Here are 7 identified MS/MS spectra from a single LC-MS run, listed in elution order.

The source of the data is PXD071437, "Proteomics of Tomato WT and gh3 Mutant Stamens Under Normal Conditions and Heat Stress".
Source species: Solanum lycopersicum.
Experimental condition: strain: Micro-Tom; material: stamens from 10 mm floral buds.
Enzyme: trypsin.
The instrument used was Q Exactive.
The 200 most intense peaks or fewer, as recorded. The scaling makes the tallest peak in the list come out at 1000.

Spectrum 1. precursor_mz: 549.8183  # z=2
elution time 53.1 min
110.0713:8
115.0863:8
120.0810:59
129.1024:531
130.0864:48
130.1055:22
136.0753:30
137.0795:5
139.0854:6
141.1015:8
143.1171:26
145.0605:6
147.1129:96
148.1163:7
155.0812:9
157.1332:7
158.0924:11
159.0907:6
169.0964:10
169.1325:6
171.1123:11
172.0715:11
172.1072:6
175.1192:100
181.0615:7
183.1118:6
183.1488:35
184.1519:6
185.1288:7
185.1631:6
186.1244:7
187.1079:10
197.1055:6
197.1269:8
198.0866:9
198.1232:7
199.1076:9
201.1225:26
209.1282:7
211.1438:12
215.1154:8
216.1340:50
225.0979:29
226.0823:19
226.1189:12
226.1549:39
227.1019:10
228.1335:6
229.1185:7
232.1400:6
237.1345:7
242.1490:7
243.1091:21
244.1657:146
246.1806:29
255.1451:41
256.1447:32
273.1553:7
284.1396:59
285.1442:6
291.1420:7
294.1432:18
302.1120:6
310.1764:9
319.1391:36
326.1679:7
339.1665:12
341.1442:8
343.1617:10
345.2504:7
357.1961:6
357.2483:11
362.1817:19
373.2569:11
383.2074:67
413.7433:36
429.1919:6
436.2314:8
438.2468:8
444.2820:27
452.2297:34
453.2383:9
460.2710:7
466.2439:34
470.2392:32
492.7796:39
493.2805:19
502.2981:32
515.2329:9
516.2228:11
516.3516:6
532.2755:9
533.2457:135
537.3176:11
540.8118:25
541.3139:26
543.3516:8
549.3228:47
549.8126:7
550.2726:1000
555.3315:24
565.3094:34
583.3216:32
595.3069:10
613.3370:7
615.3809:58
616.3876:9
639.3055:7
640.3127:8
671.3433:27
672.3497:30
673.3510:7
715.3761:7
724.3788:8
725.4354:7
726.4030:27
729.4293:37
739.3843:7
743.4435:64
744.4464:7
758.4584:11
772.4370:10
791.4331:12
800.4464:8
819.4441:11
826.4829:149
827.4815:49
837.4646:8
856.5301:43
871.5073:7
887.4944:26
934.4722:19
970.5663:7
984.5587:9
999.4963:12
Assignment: GSKPWVSLPK
Probability: 0.99
Molecular formula: C52H83N13O13; Taxon: Solanum lycopersicum
Peaks accounted for:
m/z 129.1024: y1-18
m/z 130.0864: y1-17
m/z 130.1055: y1-18 M+1
m/z 145.0605: b2
m/z 147.1129: y1
m/z 148.1163: y1 M+1
m/z 159.0907: W immonium
m/z 226.1549: y2-18
m/z 244.1657: y2
m/z 255.1451: b3-18
m/z 273.1553: b3
m/z 357.2483: y3
m/z 383.2074: int(PWV)
m/z 413.7433: y7^2
m/z 444.2820: y4
m/z 470.2392: int(PWVS)
m/z 540.8118: parent-18^2
m/z 541.3139: parent-18^2 M+1
m/z 543.3516: y5
m/z 583.3216: int(PWVSL)
m/z 724.3788: b7-18
m/z 729.4293: y6
m/z 826.4829: y7
m/z 827.4815: y7 M+1
m/z 837.4646: b8-18

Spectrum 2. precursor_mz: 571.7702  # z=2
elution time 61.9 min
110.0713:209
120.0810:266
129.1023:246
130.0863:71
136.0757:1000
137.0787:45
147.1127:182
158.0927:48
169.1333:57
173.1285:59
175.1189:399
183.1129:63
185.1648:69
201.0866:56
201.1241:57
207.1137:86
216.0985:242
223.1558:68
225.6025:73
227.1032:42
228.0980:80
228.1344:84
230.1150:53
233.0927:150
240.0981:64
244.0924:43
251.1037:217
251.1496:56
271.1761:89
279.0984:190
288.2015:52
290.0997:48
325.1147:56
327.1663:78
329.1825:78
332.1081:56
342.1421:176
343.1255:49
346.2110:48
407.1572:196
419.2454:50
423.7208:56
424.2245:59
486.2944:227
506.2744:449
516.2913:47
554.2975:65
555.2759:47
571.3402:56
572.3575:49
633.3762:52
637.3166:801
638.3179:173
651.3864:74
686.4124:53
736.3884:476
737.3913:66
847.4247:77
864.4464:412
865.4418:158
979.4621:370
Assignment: YDQVMSMIR
Probability: 0.99
Molecular formula: C48H79N13O15S2
Peaks accounted for:
m/z 136.0757: Y immonium
m/z 137.0787: Y immonium M+1
m/z 158.0927: y1-17
m/z 175.1189: y1
m/z 216.0985: int(DQ-28)
m/z 228.1344: int(QV)
m/z 244.0924: int(DQ)
m/z 251.1037: a2
m/z 271.1761: y2-17
m/z 279.0984: b2
m/z 288.2015: y2
m/z 407.1572: b3
m/z 419.2454: y3
m/z 423.7208: y7-18^2
m/z 424.2245: y7-18^2 M+1
m/z 506.2744: y4
m/z 637.3166: y5
m/z 638.3179: y5 M+1
m/z 736.3884: y6
m/z 737.3913: y6 M+1
m/z 847.4247: y7-17
m/z 864.4464: y7
m/z 979.4621: y8

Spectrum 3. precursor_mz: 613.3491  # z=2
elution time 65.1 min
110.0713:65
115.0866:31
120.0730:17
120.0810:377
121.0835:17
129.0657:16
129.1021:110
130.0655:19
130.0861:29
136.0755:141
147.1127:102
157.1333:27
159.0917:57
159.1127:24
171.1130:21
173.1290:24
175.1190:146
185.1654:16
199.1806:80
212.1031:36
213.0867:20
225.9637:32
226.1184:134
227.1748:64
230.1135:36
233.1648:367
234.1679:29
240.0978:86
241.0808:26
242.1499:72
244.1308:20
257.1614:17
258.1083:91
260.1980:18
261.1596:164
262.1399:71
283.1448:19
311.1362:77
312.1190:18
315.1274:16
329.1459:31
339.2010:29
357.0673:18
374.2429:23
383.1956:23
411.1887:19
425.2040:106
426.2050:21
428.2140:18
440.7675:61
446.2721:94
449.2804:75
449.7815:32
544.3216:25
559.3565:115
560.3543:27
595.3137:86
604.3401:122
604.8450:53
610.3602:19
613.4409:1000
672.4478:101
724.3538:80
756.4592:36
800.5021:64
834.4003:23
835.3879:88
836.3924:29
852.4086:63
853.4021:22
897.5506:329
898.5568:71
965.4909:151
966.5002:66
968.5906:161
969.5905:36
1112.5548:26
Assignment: QEAPQIISALR
Probability: 0.99
Molecular formula: C53H92N16O17; Taxon: Solanum lycopersicum
Peaks accounted for:
m/z 175.1190: y1
m/z 230.1135: a2
m/z 240.0978: b2-18
m/z 241.0808: b2-17
m/z 258.1083: b2
m/z 311.1362: b3-18
m/z 312.1190: b3-17
m/z 329.1459: b3
m/z 339.2010: int(PQI)
m/z 440.7675: y8-17^2
m/z 446.2721: y4
m/z 449.2804: y8^2
m/z 449.7815: y8^2 M+1
m/z 559.3565: y5
m/z 604.3401: parent-18^2
m/z 604.8450: parent-18^2 M+1
m/z 610.3602: int(PQIISA)
m/z 800.5021: y7
m/z 897.5506: y8
m/z 898.5568: y8 M+1
m/z 968.5906: y9
m/z 969.5905: y9 M+1

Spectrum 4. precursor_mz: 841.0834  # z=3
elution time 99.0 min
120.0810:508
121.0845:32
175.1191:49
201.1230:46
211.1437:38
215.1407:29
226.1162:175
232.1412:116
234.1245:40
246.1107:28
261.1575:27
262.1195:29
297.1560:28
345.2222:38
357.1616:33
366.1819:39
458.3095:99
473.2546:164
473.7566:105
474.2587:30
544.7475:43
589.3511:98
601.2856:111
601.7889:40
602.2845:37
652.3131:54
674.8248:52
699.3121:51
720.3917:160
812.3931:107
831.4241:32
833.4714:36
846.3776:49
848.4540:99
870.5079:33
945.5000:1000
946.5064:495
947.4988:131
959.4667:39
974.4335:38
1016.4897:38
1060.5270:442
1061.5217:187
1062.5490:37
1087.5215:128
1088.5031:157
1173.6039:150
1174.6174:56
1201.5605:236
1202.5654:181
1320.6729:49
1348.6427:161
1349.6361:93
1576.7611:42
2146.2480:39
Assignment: IPTAHYEFGANFIDPQMMLIGR
Probability: 0.99
Molecular formula: C115H173N29O31S2; Taxon: Solanum lycopersicum
Peaks accounted for:
m/z 120.0810: F immonium
m/z 121.0845: F immonium M+1
m/z 175.1191: y1
m/z 211.1437: b2
m/z 232.1412: y2
m/z 234.1245: int(NF-28)
m/z 261.1575: int(FI)
m/z 262.1195: int(NF)
m/z 345.2222: y3
m/z 357.1616: int(PQM)
m/z 458.3095: y4
m/z 473.2546: y8^2
m/z 473.7566: y8^2 M+1
m/z 474.2587: y8^2 M+2
m/z 589.3511: y5
m/z 601.2856: b11^2
m/z 601.7889: b11^2 M+1
m/z 674.8248: b12^2
m/z 699.3121: int(PTAHYE)
m/z 720.3917: y6
m/z 812.3931: b7
m/z 831.4241: y7-17
m/z 848.4540: y7
m/z 945.5000: y8
m/z 946.5064: y8 M+1
m/z 959.4667: b8
m/z 1016.4897: b9
m/z 1060.5270: y9
m/z 1061.5217: y9 M+1
m/z 1087.5215: b10
m/z 1173.6039: y10
m/z 1174.6174: y10 M+1
m/z 1201.5605: b11
m/z 1202.5654: b11 M+1
m/z 1320.6729: y11
m/z 1348.6427: b12
m/z 1349.6361: b12 M+1
m/z 1576.7611: b14

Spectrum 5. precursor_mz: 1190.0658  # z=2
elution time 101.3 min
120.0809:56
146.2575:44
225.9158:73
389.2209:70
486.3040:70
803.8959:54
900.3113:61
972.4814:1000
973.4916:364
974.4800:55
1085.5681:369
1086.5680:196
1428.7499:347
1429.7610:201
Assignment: FLQMSDDNPFVIPEMEPTLR
Probability: 0.90
Molecular formula: C106H163N25O33S2; Taxon: Solanum lycopersicum
Peaks accounted for:
m/z 120.0809: F immonium
m/z 389.2209: b3
m/z 486.3040: y4
m/z 972.4814: y8
m/z 973.4916: y8 M+1
m/z 1085.5681: y9
m/z 1086.5680: y9 M+1
m/z 1428.7499: y12
m/z 1429.7610: y12 M+1

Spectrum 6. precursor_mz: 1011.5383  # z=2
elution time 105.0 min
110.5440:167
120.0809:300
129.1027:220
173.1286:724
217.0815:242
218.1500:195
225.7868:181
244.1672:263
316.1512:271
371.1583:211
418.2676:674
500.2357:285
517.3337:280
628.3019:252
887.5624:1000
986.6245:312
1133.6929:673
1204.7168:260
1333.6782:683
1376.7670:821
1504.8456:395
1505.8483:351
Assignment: TVDTTGAGDAFVGSLLVSIAK
Probability: 0.99
Molecular formula: C89H148N22O31; Taxon: Solanum lycopersicum
Peaks accounted for:
m/z 120.0809: F immonium
m/z 129.1027: y1-18
m/z 173.1286: a2
m/z 217.0815: int(DT)
m/z 218.1500: y2
m/z 316.1512: b3
m/z 418.2676: y4
m/z 500.2357: b5-18
m/z 517.3337: y5
m/z 628.3019: b7-18
m/z 887.5624: y9
m/z 986.6245: y10
m/z 1133.6929: y11
m/z 1204.7168: y12
m/z 1376.7670: y14
m/z 1504.8456: y16
m/z 1505.8483: y16 M+1

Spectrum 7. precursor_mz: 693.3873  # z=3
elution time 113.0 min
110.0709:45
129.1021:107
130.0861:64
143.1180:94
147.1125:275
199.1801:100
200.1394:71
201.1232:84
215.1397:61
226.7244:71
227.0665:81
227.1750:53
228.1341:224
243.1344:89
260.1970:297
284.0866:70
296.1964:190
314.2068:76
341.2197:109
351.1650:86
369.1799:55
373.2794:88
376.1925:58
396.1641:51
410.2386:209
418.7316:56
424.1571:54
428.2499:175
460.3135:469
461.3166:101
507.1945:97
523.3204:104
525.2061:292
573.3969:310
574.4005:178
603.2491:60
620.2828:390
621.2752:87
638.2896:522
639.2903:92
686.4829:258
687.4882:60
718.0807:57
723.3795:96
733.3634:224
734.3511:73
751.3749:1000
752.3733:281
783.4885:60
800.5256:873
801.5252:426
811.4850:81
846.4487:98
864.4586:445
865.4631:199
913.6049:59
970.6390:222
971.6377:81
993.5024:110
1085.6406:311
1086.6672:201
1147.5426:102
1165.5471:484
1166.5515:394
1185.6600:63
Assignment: DNGHTILLEDGINLLSIIK
Probability: 0.99
Molecular formula: C92H156N24O30; Taxon: Solanum lycopersicum
Peaks accounted for:
m/z 110.0709: H immonium
m/z 129.1021: y1-18
m/z 130.0861: y1-17
m/z 147.1125: y1
m/z 199.1801: int(IL-28)
m/z 200.1394: int(IN-28)
m/z 201.1232: int(LS)
m/z 215.1397: int(TI)
m/z 227.1750: int(IL)
m/z 228.1341: int(IN)
m/z 243.1344: int(LE)
m/z 260.1970: y2
m/z 296.1964: int(LLS-18)
m/z 314.2068: int(LLS)
m/z 341.2197: int(INL)
m/z 373.2794: y3
m/z 376.1925: b7^2
m/z 396.1641: a4
m/z 424.1571: b4
m/z 428.2499: int(NLLS)
m/z 460.3135: y4
m/z 461.3166: y4 M+1
m/z 507.1945: b5-18
m/z 525.2061: b5
m/z 573.3969: y5
m/z 574.4005: y5 M+1
m/z 620.2828: b6-18
m/z 638.2896: b6
m/z 639.2903: b6 M+1
m/z 686.4829: y6
m/z 687.4882: y6 M+1
m/z 723.3795: a7
m/z 733.3634: b7-18
m/z 734.3511: b7-17
m/z 751.3749: b7
m/z 752.3733: b7 M+1
m/z 800.5256: y7
m/z 801.5252: y7 M+1
m/z 846.4487: b8-18
m/z 864.4586: b8
m/z 865.4631: b8 M+1
m/z 913.6049: y8
m/z 970.6390: y9
m/z 971.6377: y9 M+1
m/z 993.5024: b9
m/z 1147.5426: b11-18
m/z 1165.5471: b11
m/z 1166.5515: b11 M+1